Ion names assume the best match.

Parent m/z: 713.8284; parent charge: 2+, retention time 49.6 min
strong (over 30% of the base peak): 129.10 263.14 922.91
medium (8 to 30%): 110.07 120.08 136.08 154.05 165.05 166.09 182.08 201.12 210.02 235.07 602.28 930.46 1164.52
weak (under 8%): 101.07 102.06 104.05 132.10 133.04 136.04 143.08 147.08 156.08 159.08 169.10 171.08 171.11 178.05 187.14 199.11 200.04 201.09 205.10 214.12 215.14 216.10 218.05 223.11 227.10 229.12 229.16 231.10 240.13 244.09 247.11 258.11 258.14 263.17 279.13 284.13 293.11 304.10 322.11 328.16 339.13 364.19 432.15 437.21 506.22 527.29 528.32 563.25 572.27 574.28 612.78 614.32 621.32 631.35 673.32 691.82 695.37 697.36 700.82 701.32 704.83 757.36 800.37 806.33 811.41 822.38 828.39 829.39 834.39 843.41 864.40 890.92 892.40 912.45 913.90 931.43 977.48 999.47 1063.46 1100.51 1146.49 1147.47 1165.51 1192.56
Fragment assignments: y1 +F at 166.09, y2 +P at 263.14, y3 +T at 364.19, y7 at 864.40, b2 +SM(+15.99) at 235.07, b3 +S at 322.11, b5 +QL at 563.25, b7 +NE at 806.33, b9 +KE at 1063.46, b10 +T at 1164.52, b2-64 at 171.08, b3-64 at 258.11, b3-18 at 304.10, b4-18 at 432.15, b9-64 at 999.47, prec-18^2 at 704.83, immonium Q at 101.07, immonium E at 102.06, immonium M at 104.05, immonium F at 120.08
Peptide candidates:
1) SM(+15.99)SQLNEKETPF (99%)
Calculated mass: 1425.6446 Da
Intensity explained: 33%
Cleavages seen: 7 of 11
From protein: ATP-dependent RNA helicase A (DHX9, Q08211)
Location: 623-634
Precursor neutral mass: 1425.642 Da
Order not shown by the fragments: S1-M2, Q4-L5, N6-E7, K8-E9

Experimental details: This sample is of Homo sapiens origin. Sample conditions: material: prefrontal cortex, sarkosyl-insoluble filament extract; clinical group: FTLD-TDP type C; extract: sarkosyl-insoluble, chymotrypsin digest; fraction: 1. The protease used was chymotrypsin. Acquisition: HCD on Q Exactive Plus.